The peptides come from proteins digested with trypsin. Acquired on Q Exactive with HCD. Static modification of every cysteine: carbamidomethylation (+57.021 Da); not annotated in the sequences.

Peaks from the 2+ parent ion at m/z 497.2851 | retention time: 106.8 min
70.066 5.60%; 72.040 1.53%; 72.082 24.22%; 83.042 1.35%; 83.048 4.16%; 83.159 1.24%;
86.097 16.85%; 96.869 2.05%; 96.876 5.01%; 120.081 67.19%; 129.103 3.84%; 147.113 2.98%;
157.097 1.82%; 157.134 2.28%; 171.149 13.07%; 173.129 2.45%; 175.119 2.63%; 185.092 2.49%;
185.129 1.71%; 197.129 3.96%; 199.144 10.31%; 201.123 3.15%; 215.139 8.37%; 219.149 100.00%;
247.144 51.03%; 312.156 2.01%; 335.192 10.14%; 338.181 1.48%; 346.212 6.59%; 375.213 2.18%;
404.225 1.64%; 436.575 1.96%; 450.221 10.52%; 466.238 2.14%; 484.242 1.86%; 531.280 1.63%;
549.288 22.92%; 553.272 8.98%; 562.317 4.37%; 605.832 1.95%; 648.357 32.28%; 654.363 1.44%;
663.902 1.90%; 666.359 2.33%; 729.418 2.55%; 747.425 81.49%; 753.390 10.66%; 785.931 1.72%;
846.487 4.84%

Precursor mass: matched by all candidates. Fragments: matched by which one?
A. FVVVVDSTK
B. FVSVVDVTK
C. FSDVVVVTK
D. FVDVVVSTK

Option A: FVVVVDSTK.

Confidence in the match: almost certain
Peak annotations: 72.08 is V immonium, 120.08 is F immonium, 129.10 is y1-H2O, 147.11 is y1, 171.15 is int VV-CO, 199.14 is int VV, 219.15 is a2, 247.14 is b2, 335.19 is y3, 346.21 is b3, 450.22 is y4, 531.28 is y5-H2O, 549.29 is y5, 648.36 is y6, 729.42 is y7-H2O, 747.43 is y7, 846.49 is y8
Another precursor seems to contribute: EISLSQYR [z=2] - 175.12 is y1, 338.18 is y2, 466.24 is y3, 553.27 is y4, 666.36 is y5, 753.39 is y6